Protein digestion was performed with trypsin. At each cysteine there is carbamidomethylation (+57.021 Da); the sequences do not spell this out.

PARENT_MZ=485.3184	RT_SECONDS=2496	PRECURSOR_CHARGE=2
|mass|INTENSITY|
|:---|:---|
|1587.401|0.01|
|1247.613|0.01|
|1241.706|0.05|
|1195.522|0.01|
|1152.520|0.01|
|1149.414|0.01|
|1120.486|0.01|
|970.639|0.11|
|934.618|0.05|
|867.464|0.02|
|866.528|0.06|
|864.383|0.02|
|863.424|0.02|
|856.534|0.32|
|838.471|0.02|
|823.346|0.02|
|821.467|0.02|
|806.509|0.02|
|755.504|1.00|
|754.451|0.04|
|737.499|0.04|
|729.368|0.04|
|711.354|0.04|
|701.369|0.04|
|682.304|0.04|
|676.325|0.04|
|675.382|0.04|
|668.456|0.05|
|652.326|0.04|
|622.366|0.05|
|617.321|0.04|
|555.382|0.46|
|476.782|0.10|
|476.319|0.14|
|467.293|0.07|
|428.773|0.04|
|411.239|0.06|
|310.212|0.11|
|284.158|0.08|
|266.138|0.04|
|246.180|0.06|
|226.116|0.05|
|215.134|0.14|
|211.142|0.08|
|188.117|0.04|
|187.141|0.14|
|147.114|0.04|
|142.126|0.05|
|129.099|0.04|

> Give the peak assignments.
147.114 = y1, 246.180 = y2, 555.382 = y5, 668.456 = y6, 755.504 = y7, 856.534 = y8, 428.773 = y8++, 215.134 = b2, 129.099 = y1-H2O, 737.499 = y7-H2O, 284.158 = b3-H2O, 187.141 = a2, 476.319 = parent-H2O++, 211.142 = internal-LP, 310.212 = internal-PIV

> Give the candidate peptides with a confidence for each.
LTSLPIVVK
ID confidence: 99%
Other candidates: none found

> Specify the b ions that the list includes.
b2.

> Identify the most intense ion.
The peak at m/z 755.504 is assigned to y7, which represents the last 7 residues (SLPIVVK), charge 1+.

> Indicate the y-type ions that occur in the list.
y1, y2, y5, y6, y7 and y8.

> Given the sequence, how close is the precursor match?
Calculated m/z: 485.3208; error: -4.9 ppm.